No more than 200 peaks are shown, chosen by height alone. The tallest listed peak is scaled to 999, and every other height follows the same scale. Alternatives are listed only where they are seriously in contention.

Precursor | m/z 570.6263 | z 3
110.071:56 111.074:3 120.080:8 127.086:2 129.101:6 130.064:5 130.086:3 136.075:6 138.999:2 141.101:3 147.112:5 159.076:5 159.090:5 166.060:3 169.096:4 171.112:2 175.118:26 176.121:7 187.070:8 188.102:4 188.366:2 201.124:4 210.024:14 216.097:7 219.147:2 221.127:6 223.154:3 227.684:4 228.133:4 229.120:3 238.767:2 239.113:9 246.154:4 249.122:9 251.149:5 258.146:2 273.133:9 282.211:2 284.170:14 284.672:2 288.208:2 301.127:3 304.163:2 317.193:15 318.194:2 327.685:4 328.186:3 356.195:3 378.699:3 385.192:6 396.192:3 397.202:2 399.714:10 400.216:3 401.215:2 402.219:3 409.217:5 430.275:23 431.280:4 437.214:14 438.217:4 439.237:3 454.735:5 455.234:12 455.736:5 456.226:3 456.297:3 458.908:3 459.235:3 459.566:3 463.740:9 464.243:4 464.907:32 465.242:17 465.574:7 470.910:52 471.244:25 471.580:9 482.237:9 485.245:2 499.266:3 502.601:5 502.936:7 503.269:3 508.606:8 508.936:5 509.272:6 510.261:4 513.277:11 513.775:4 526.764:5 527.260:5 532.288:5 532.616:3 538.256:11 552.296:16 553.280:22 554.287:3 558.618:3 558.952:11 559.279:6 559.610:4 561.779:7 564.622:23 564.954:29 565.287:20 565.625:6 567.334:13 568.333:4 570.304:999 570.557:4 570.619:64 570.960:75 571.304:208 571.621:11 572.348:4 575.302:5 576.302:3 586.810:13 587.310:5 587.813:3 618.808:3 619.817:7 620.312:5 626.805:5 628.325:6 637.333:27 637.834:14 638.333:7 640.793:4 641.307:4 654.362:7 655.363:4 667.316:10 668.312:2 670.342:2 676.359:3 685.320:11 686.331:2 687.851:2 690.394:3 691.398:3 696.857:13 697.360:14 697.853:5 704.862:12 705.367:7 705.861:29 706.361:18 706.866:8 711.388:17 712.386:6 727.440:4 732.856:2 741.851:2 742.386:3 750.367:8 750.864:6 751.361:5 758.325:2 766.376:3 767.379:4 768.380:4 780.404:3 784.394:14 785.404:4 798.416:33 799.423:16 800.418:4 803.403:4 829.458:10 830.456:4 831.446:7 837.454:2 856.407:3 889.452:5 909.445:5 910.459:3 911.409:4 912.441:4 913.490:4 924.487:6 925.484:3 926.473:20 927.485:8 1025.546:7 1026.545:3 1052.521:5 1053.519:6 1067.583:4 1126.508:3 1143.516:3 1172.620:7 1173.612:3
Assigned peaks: 175.118 (y1 +R) | 246.154 (y2 +A) | 317.193 (y3 +A) | 430.275 (y4 +L) | 567.334 (y5 +H) | 284.170 (y5(2+)) | 654.362 (y6 +S) | 327.685 (y6(2+)) | 711.388 (y7 +G) | 356.195 (y7(2+)) | 798.416 (y8 +S) | 399.714 (y8(2+)) | 926.473 (y9 +Q) | 463.740 (y9(2+)) | 1025.546 (y10 +V) | 513.277 (y10(2+)) | 1172.620 (y11 +F) | 586.810 (y11(2+)) | 637.333 (y12(2+) +T) | 705.861 (y13(2+) +H) | 470.910 (y13(3+)) | 508.606 (y14(3+) +I) | 187.070 (b2 +N[Deamidated]A) | 437.214 (b4 +IH) | 538.256 (b5 +T) | 685.320 (b6 +F) | 784.394 (b7 +V) | 912.441 (b8 +Q) | 1143.516 (b11 +SGS) | 640.793 (b12(2+) +H) | 732.856 (b14(2+) +LA) | 780.404 (y8-18) | 909.445 (y9-17) | 454.735 (y9-18(2+)) | 455.234 (y9-17(2+)) | 628.325 (y12-18(2+)) | 696.857 (y13-18(2+)) | 697.360 (y13-17(2+)) | 667.316 (b6-18) | 766.376 (b7-18) | 767.379 (b7-17) | 1126.508 (b11-17) | 159.076 (a2) | 409.217 (a4) | 510.261 (a5) | 564.622 (p-18(3+)) | 564.954 (p-17(3+)) | 188.102 (int. QS-28) | 216.097 (int. QS) | 221.127 (int. TF-28) | 223.154 (int. IH-28) | 228.133 (int. VQ) | 239.113 (int. HT) | 249.122 (int. TF) | 251.149 (int. IH) | 485.245 (int. HTFV) | 499.266 (int. IHTF) | 110.071 (H immonium) | 120.080 (F immonium) | 111.074 (H immonium M+1) | 176.121 (y1 M+1) | 284.672 (y5(2+) M+1) | 318.194 (y3 M+1) | 328.186 (y6(2+) M+1) | 400.216 (y8(2+) M+1) | 431.280 (y4 M+1) | 438.217 (b4 M+1) | 455.736 (y9-17(2+) M+1) | 464.243 (y9(2+) M+1) | 471.244 (y13(3+) M+1) | 471.580 (y13(3+) M+2) | 508.936 (y14(3+) M+1) | 509.272 (y14(3+) M+2) | 513.775 (y10(2+) M+1) | 565.287 (p-17(3+) M+1) | 565.625 (p-17(3+) M+2) | 568.333 (y5 M+1) | 587.310 (y11(2+) M+1) | 587.813 (y11(2+) M+2) | 637.834 (y12(2+) M+1) | 638.333 (y12(2+) M+2) | 655.363 (y6 M+1) | 706.361 (y13(2+) M+1) | 706.866 (y13(2+) M+2) | 712.386 (y7 M+1) | 768.380 (b7-17 M+1) | 785.404 (b7 M+1) | 799.423 (y8 M+1) | 1026.545 (y10 M+1)
Interpretation: N[Deamidated]AIHTFVQSGSHLAAR [98%]
Mods: deamidation on N1; Chemical formula: C74H116N24O23; Bonds covered: 14 of 15; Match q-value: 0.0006; Order not fixed by the main ion series: N1-A2

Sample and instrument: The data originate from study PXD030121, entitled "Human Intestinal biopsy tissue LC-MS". The sample was obtained from Homo sapiens. The sample: material: colon biopsy tissue; clinical group: severe ulcerative colitis; treatment: none (no infliximab history). The protease used was trypsin. The peptide ions were fragmented by HCD; the mass spectrometer was Orbitrap Exploris 480.